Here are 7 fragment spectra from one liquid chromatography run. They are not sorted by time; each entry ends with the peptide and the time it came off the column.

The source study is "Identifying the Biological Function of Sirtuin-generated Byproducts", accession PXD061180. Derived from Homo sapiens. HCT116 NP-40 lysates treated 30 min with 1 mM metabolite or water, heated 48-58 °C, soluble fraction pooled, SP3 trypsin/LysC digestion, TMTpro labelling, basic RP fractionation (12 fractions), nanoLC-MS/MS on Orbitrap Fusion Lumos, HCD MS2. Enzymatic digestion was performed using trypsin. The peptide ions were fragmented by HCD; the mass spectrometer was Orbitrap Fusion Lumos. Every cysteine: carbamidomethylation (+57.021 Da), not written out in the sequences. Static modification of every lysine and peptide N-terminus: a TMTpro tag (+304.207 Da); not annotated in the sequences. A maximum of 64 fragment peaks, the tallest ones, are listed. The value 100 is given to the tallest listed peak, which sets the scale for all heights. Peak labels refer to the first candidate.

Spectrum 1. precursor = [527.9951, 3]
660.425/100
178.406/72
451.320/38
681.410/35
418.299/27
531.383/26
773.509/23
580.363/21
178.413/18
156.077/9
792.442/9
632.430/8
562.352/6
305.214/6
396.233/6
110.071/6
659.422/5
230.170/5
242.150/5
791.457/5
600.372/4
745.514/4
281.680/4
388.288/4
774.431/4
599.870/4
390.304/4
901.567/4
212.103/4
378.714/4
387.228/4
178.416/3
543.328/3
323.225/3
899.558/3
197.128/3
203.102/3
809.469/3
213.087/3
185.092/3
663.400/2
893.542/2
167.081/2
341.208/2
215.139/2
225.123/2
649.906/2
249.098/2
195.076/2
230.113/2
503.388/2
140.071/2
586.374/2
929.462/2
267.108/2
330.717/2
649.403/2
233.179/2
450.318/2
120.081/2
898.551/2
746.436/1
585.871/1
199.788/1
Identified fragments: b(3) at 660.425 | y(1) at 451.320 | y(3) at 681.410 | b(1) at 418.299 | b(2) at 531.383 | b(4) at 773.509 | y(2) at 580.363 | y(4)-NH3 at 792.442 | a(3) at 632.430 | y(2)-H2O at 562.352 | cleaved tag at 305.214 | y(4)-H2O(2+) at 396.233 | internal IQ at 242.150 | y(4)-H2O at 791.457 | a(4) at 745.514 | y(2)-H2O(2+) at 281.680 | a(1) at 390.304 | b(5) at 901.567 | internal QT-H2O at 212.103 | y(4) at 809.469 | y(3)-H2O at 663.400 | y(3)(2+) at 341.208 | internal QT at 230.113 | a(2) at 503.388
Likeliest peptide: LLEIQTEK [99%]
Elution time: 53.5 minutes

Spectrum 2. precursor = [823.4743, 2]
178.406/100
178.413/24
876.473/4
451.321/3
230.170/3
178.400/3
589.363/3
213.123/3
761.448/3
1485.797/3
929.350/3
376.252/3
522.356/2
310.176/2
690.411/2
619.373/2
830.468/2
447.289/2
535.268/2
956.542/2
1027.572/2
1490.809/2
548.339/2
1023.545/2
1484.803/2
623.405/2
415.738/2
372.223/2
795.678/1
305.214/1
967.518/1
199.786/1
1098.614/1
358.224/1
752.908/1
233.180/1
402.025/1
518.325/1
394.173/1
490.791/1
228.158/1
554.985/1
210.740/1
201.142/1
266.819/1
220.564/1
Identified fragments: b(7) at 876.473 | y(1) at 451.321 | b(6) at 761.448 | b(1) at 376.252 | y(2) at 522.356 | b(5) at 690.411 | b(4) at 619.373 | b(2) at 447.289 | y(6) at 956.542 | y(7) at 1027.572 | b(3) at 548.339 | b(8) at 1023.545 | y(3) at 623.405 | cleaved tag at 305.214 | y(8) at 1098.614
Likeliest peptide: AATAAADFTAK [99%]
Elution time: 31.8 minutes

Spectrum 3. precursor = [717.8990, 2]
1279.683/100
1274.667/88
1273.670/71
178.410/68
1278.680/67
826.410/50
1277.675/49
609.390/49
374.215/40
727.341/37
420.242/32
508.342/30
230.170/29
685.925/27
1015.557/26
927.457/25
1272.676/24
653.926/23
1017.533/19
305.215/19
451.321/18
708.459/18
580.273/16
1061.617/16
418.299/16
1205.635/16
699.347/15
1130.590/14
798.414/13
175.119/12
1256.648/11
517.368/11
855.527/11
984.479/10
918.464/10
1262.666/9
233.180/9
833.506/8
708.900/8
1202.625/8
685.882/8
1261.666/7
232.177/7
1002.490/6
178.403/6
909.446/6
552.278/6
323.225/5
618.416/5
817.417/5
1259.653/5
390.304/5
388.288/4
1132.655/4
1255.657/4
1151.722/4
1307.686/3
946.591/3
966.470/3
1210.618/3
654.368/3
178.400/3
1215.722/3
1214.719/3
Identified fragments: b(4) at 826.410 | y(3) at 609.390 | b(3) at 727.341 | b(1) at 420.242 | y(2) at 508.342 | y(6) at 1015.557 | b(5) at 927.457 | cleaved tag at 305.215 | y(1) at 451.321 | y(4) at 708.459 | b(2) at 580.273 | a(3) at 699.347 | a(4) at 798.414 | y(5) at 855.527 | b(6) at 984.479 | precursor-H2O(2+) at 708.900 | b(5)-H2O at 909.446 | a(2) at 552.278 | b(6)-H2O at 966.470
Likeliest peptide: DCFVTGK [99%]
Elution time: 20.2 minutes

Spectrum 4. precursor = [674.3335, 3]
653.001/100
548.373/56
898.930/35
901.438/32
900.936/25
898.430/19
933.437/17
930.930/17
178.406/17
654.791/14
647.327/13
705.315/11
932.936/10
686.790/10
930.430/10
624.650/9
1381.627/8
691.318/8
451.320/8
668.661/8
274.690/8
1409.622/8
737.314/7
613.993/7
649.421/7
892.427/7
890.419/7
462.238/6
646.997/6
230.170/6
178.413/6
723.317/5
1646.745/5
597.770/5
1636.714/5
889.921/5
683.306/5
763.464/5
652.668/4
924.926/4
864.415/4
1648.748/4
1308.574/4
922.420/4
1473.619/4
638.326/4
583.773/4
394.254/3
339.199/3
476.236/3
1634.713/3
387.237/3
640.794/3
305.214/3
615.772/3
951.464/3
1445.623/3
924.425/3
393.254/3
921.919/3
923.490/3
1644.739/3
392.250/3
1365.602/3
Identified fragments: precursor-CH4SO(3+) at 653.001 | y(2) at 548.373 | b(8)(2+) at 686.790 | y(1) at 451.320 | precursor-NH3(3+) at 668.661 | y(2)(2+) at 274.690 | b(9)-CH4SO at 1409.622 | b(9)(2+) at 737.314 | y(3) at 649.421 | y(4) at 763.464 | b(8)-CH4SO at 1308.574 | b(9) at 1473.619 | b(3)(2+) at 339.199 | b(5)(2+) at 476.236 | cleaved tag at 305.214 | b(5) at 951.464 | a(9) at 1445.623 | y(5) at 923.490
Likeliest peptide: RSECNM[+15.9949]CNTPK [98%]
Elution time: 9.1 minutes

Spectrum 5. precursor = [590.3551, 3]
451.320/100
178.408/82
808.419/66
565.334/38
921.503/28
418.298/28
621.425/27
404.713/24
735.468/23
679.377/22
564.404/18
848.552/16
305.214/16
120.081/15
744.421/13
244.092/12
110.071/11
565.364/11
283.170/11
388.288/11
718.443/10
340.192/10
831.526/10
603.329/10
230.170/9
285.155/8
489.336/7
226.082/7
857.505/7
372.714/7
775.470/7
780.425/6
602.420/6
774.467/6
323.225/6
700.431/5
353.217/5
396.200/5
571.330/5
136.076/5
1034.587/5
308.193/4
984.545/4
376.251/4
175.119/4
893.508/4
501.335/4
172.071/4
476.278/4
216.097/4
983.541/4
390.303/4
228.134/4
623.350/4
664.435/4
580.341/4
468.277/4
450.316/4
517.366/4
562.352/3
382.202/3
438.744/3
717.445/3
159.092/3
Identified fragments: y(1) at 451.320 | b(4) at 808.419 | b(2) at 565.334 | b(5) at 921.503 | b(1) at 418.298 | y(3) at 621.425 | y(4) at 735.468 | b(3) at 679.377 | y(2) at 564.404 | y(5) at 848.552 | cleaved tag at 305.214 | b(4)-CH4SO at 744.421 | internal NE at 244.092 | y(4)-NH3 at 718.443 | y(5)-NH3 at 831.526 | internal LNG at 285.155 | internal NE-H2O at 226.082 | b(5)-CH4SO at 857.505 | a(4) at 780.425 | b(6) at 1034.587 | a(5) at 893.508 | b(2)-CH4SO at 501.335 | internal NG at 172.071 | internal NE-CO at 216.097 | a(1) at 390.303 | internal LN at 228.134
Likeliest peptide: LM[+15.9949]NEILNGIK [99%]
Elution time: 65.8 minutes

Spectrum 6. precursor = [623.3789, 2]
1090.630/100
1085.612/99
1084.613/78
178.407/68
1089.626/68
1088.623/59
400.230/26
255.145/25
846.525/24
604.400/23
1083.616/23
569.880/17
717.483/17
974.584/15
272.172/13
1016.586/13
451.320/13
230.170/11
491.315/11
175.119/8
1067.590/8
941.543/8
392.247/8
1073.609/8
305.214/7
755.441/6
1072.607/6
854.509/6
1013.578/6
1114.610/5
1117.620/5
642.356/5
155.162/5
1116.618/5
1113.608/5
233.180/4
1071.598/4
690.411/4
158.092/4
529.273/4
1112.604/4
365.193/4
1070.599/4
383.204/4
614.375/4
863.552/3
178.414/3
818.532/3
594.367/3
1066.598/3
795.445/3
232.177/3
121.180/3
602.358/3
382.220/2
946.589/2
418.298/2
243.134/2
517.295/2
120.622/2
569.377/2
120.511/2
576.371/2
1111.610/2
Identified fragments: y(3) at 400.230 | y(2)-NH3 at 255.145 | b(5) at 846.525 | b(3) at 604.400 | b(4) at 717.483 | b(6) at 974.584 | y(2) at 272.172 | b(2) at 491.315 | y(1) at 175.119 | b(1) at 392.247 | cleaved tag at 305.214 | y(6) at 755.441 | y(7) at 854.509 | y(5) at 642.356 | y(1)-NH3 at 158.092 | y(4) at 529.273 | y(3)-NH3 at 383.204 | precursor-H2O(2+) at 614.375 | a(5) at 818.532 | y(3)-H2O at 382.220 | a(6) at 946.589
Likeliest peptide: SVLLEQPR [99%]
Elution time: 21.9 minutes

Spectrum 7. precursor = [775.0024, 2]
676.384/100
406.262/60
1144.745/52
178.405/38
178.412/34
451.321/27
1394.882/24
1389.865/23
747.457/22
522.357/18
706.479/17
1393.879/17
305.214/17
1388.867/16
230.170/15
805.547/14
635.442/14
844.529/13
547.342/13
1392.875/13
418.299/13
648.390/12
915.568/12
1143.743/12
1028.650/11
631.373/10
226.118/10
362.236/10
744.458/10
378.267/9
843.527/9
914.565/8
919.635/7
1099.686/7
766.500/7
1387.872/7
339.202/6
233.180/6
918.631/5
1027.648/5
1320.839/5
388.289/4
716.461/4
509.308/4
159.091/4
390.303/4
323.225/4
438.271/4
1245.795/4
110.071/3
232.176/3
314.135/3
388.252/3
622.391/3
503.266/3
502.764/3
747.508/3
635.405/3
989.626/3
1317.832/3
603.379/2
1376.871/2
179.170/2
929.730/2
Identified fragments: b(1) at 406.262 | y(1) at 451.321 | y(2) at 522.357 | y(4) at 706.479 | cleaved tag at 305.214 | y(5) at 805.547 | y(3) at 635.442 | y(8) at 1143.743 | b(3) at 631.373 | b(4) at 744.458 | a(1) at 378.267 | b(5) at 843.527 | b(6) at 914.565 | internal PQI at 339.202 | y(6) at 918.631 | b(7) at 1027.648 | a(4) at 716.461 | internal PQIVA at 509.308 | internal PQIV at 438.271 | internal PQIVAL at 622.391 | a(3) at 603.379
Likeliest peptide: TPQIVALAK [99%]
Elution time: 53.2 minutes